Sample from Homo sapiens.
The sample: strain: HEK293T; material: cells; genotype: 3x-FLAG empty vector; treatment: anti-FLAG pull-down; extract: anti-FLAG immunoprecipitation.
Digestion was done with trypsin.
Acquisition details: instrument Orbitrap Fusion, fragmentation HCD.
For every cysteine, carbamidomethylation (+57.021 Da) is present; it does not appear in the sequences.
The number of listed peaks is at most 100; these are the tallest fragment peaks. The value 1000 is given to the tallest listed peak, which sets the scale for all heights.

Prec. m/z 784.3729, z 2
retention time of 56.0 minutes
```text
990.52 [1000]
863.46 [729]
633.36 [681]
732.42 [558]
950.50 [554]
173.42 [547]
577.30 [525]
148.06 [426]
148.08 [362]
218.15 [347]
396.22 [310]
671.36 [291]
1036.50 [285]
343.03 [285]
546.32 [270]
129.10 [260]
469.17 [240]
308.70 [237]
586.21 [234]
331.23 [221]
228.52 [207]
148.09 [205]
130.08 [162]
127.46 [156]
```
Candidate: TSSNNNSMVSNTLAK (confidence 0.99)
Modifications: none | Molecular formula: C61H106N20O26S | Backbone bonds with an ion: 7 of 14 | Observed mass: 1566.731 Da
Annotation: 129.10 [y1-H2O] | 130.08 [y1-NH3] | 218.15 [y2] | 331.23 [y3] | 546.32 [y5] | 633.36 [y6] | 732.42 [y7] | 863.46 [y8] | 950.50 [y9]